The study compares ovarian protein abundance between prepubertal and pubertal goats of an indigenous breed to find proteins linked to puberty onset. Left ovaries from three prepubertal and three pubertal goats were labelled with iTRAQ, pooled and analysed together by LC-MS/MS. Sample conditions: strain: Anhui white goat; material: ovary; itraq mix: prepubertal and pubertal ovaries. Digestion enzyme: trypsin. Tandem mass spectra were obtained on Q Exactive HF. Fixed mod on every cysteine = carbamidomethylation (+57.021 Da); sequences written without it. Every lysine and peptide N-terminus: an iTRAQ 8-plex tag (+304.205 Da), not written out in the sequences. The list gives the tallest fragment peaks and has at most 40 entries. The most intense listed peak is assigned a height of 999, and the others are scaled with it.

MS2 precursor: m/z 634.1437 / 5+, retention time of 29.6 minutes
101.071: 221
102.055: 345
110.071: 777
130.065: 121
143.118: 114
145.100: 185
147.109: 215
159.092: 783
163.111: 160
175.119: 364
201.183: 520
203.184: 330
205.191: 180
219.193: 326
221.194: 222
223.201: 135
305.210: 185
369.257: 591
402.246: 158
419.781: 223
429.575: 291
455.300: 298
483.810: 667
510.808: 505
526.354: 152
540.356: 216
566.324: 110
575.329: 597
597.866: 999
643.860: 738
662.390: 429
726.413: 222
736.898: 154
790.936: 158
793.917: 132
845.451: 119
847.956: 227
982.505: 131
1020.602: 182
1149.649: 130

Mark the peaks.
| m/z | ion |
|---|---|
| 597.866 | b6^2+ |
| 159.092 | immonium W |
| 110.071 | immonium H |
| 643.860 | y8^2+ |
| 483.810 | b4^2+ |
| 575.329 | y7^2+ |
| 369.257 | b1^2+ |
| 510.808 | y6^2+ |
| 662.390 | b7^2+ |
| 175.119 | y1 |
| 102.055 | immonium E |
| 455.300 | b3^2+ |
| 429.575 | y8^3+ |
| 847.956 | b10^2+ |
| 419.781 | b2^2+ |
| 726.413 | b8^2+ |
| 101.071 | immonium Q |
| 540.356 | b5^2+ |
| 305.210 | whole tag |
| 1020.602 | y6 |
| 790.936 | b9^2+ |
| 402.246 | y3 |
| 736.898 | y9^2+ |
| 793.917 | y10^2+ |
| 1149.649 | y7 |
| 566.324 | y7-H2O^2+ |

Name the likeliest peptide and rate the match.
1) KTAGIDEQENWHEGKENIR (secure, 99%)

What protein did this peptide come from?
Cytosol aminopeptidase (LAP3, A0A452DVV1), residues 104 to 122 (shared; other genes: 4).

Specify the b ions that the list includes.
b1, b2, b3, b4, b5, b6, b7, b8, b9 and b10.

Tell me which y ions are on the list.
y1, y3, y6, y7, y8, y9 and y10.

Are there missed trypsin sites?
Uncut after K1 and K15; total 2.